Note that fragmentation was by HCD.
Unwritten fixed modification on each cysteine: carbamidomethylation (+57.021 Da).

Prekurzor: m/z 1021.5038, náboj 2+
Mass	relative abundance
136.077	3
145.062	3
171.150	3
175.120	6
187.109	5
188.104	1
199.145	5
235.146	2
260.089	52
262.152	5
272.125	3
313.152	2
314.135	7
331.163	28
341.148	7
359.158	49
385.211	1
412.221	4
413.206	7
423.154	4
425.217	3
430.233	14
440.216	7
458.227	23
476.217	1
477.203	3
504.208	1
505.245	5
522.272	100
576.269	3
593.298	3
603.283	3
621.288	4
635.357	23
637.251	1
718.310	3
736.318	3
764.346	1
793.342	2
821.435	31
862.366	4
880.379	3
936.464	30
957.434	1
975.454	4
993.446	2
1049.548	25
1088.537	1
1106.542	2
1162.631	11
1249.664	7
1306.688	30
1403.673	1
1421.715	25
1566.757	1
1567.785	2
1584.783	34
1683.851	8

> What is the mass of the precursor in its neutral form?
2040.993 Da, i.e. (m/z − 1.00728) × 2.

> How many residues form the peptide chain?
Residues: 18.

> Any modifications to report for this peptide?
No, there is none to report.

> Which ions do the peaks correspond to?
  175.12 y1 +R
  262.15 y2 +S
  425.22 y3 +Y
  522.27 y4 +P
  635.36 y5 +L
  821.44 y6 +W
  936.46 y7 +D
  1049.55 y8 +I
  1162.63 y9 +L
  1249.66 y10 +S
  1306.69 y11 +G
  1421.72 y12 +D
  1584.78 y13 +Y
  1683.85 y14 +V
  145.06 b2 +SG
  260.09 b3 +D
  359.16 b4 +V
  458.23 b5 +V
  621.29 b6 +Y
  736.32 b7 +D
  793.34 b8 +G
  880.38 b9 +S
  1106.54 b11 +LI
  505.25 y4-NH3
  1566.76 y13-H2O
  341.15 b4-H2O
  440.22 b5-H2O
  603.28 b6-H2O
  718.31 b7-H2O
  862.37 b9-H2O
  975.45 b10-H2O
  1088.54 b11-H2O
  331.16 a4
  430.23 a5
  593.30 a6
  171.15 internal VV-CO
  199.15 internal VV
  272.13 internal GDV
  423.15 internal YDGS
  136.08 imm(Y)

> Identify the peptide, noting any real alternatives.
SGDVVYDGSLIDWLPYSR (near certain, 99%)

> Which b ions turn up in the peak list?
b2, b3, b4, b5, b6, b7, b8, b9 and b11.